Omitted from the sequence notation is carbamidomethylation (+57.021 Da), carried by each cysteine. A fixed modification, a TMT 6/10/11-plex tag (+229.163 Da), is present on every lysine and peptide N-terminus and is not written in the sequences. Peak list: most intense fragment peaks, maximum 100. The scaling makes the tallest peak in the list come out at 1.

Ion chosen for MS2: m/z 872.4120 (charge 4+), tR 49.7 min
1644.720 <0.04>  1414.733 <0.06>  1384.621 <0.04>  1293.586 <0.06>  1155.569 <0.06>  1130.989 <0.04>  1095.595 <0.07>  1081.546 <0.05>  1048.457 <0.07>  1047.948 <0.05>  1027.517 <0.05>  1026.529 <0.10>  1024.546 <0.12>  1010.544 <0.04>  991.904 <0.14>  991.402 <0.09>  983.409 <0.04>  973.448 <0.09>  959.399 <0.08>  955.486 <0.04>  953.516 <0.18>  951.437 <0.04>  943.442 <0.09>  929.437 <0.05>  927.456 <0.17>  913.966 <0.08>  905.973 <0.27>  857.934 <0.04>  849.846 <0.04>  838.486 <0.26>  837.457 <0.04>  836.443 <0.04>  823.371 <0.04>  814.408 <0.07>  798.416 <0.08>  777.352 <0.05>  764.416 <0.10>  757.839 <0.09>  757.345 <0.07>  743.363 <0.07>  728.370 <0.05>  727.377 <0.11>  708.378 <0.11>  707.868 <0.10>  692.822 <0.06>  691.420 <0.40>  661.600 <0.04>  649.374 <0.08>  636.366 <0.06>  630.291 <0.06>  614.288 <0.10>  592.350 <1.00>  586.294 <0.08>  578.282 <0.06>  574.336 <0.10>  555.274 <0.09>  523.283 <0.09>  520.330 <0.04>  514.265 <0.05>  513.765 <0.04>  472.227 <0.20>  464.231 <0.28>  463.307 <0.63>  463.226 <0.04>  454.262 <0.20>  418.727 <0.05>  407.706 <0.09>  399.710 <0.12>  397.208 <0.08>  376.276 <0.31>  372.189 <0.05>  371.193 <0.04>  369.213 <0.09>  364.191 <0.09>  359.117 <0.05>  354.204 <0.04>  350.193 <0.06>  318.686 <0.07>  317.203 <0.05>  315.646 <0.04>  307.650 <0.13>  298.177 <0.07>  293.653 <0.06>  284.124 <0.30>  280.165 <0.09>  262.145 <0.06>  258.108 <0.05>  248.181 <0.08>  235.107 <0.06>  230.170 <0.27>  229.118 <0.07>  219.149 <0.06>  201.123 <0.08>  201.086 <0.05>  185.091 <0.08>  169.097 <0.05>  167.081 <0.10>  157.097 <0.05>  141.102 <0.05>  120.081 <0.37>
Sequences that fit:
  SHCIAEVENDEM[Oxidation]PADLPSLAADFVESK plus a potassium ion in place of a proton (+37.956 Da), site not determined: 0.65
  SHCIAEVENDEMP[Oxidation]ADLPSLAADFVESK with a potassium ion in place of a proton (+37.956 Da); the site is not settled: 0.20
  other: 0.15
Positional isomers that this scan does not fully resolve.
Species: Homo sapiens; Precursor neutral mass: 3485.619 Da
Labelled peaks (first sequence): y3 592.350; y2 463.307; y4 691.420; imm. F 120.081; y1 376.276; b6^2+ 464.231; cleaved tag 230.170; y5 838.486; b2 454.262; y6 953.516; b6 927.456; b15^2+ iso1 991.904; b3^2+ 307.650; y7 1024.546; b5^2+ 399.710; b4 727.377; b7 1026.529; y3-H2O 574.336; internal PS-H2O 167.081; b3 614.288; internal PSLA 369.213; internal PSLAAD 555.274; b15^2+ 991.402; internal LPS-H2O 280.165; b4^2+ 364.191; internal PS 185.091; b5 798.416; y15^2+ 913.966; a3 586.294; internal SL 201.123; b11^2+ 757.345; internal EV 229.118; b16^2+ iso1 1048.457; y8 1095.595; internal LPS 298.177; b8^2+ 578.282; b8 1155.569; b10^2+ 692.822; b1 317.203; internal PA 169.097; b16^2+ 1047.948; internal PS-CO 157.097; b7^2+ iso1 514.265; internal AAD 258.108; internal END 359.117; internal PA-CO 141.102; internal AE 201.086; b10 1384.621; b7^2+ 513.765; b18-H2O^2+ 1130.989; internal LAAD 371.193

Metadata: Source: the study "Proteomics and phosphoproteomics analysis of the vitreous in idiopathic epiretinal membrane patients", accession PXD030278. Source species: Homo sapiens. The sample: material: vitreous humor. Protein cleavage by trypsin. Acquired on Orbitrap Exploris 480 with HCD.